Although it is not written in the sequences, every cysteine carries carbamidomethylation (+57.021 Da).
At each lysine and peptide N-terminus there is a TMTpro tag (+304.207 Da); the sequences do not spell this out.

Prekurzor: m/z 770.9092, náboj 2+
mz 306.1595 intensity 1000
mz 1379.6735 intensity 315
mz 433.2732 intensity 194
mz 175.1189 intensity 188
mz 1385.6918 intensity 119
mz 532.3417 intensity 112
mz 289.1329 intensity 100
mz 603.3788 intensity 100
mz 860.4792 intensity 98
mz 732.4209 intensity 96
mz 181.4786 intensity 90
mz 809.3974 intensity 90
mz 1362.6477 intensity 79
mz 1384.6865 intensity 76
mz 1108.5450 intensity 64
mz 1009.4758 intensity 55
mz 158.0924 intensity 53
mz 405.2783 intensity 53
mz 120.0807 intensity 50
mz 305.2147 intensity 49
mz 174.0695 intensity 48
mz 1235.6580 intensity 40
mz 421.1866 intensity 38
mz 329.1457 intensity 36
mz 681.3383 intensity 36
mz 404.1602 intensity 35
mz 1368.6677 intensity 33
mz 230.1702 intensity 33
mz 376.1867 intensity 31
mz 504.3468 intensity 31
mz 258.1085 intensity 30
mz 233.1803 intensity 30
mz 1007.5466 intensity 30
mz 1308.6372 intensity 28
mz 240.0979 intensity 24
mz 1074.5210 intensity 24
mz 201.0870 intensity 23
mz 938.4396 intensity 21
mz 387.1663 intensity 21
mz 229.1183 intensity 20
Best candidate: QVAEQFLN[+0.9840]MR
Conf.: 0.99
Calculated mass: 1539.8040 Da
Precursor mass error: -0.1 ppm
Intensity explained: 75%
Bonds covered: 9 of 9
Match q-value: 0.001
Matched peaks: 120.08 (imm. F), 158.09 (y1-NH3), 175.12 (y1), 201.09 (internal AE), 229.12 (internal LN[+0.9840]), 240.10 (internal EQ-H2O), 258.11 (internal EQ), 289.13 (y2-NH3), 305.21 (whole tag), 306.16 (y2), 329.15 (internal AEQ), 376.19 (internal FLN[+0.9840]), 404.16 (y3-NH3), 405.28 (a1), 421.19 (y3), 433.27 (b1), 504.35 (a2), 532.34 (b2), 603.38 (b3), 681.34 (y5), 732.42 (b4), 809.40 (y6), 860.48 (b5), 938.44 (y7), 1007.55 (b6), 1009.48 (y8), 1108.55 (y9), 1235.66 (b8)

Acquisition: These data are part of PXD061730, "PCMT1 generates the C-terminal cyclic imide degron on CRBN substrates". Organisms in this study: Homo sapiens and Mus musculus. The sample: run type: fraction series; material: hippocampus; tmt channels: wild type and Crbn knockout mice (4 each); fraction: 7. Enzyme used for proteolysis: trypsin. MS instrument: Orbitrap Eclipse | fragmentation: HCD.